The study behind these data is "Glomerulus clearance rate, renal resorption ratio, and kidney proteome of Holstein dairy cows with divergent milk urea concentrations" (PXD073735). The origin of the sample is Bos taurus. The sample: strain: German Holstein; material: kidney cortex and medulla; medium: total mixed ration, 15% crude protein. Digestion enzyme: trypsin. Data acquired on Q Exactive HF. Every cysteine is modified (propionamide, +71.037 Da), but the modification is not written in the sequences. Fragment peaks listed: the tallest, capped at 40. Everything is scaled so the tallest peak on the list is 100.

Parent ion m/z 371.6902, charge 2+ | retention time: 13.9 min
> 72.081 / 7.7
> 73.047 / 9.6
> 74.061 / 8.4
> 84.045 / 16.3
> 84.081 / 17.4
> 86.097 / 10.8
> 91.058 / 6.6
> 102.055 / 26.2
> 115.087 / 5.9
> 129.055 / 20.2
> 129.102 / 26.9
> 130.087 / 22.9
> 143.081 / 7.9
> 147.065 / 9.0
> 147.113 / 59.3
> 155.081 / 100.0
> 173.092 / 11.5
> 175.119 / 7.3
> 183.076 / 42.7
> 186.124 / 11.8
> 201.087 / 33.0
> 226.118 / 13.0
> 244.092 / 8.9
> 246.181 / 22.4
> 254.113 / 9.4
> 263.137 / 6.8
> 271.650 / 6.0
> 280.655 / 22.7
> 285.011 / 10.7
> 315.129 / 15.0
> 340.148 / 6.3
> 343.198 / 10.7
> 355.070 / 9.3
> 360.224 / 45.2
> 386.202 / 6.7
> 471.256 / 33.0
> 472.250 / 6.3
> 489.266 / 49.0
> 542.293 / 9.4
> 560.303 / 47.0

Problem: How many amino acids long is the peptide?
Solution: The peptide has 7 residues.

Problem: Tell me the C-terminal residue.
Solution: K, that is, lysine.

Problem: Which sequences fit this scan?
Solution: {"(pyro)-QAAENVK": "almost certain, 99%"}

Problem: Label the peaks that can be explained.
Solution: {"a2": 155.081, "y1": 147.113, "y4": 489.266, "y5": 560.303, "y3": 360.224, "b2": 183.076, "internal AE": 201.087, "y4-H2O": 471.256, "y1-H2O": 129.102, "E immonium": 102.055, "y1-NH3": 130.087, "y5(2+)": 280.655, "y2": 246.181, "K-NH3 immonium": 84.081, "a1": 84.045, "internal AEN": 315.129, "a3": 226.118, "internal AE-CO": 173.092, "y3-NH3": 343.198, "b3": 254.113, "y5-H2O": 542.293, "internal EN": 244.092, "internal AA": 143.081, "V immonium": 72.081, "y5-H2O(2+)": 271.650, "internal AA-CO": 115.087}

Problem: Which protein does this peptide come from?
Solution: Acyl-protein thioesterase 1 (LYPLA1, Q3MHR0), residues 91 to 97 (shared; other genes: 1).

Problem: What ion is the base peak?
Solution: The peak at m/z 155.081 is assigned to a2, which represents the first 2 residues (QA), charge 1+, minus CO.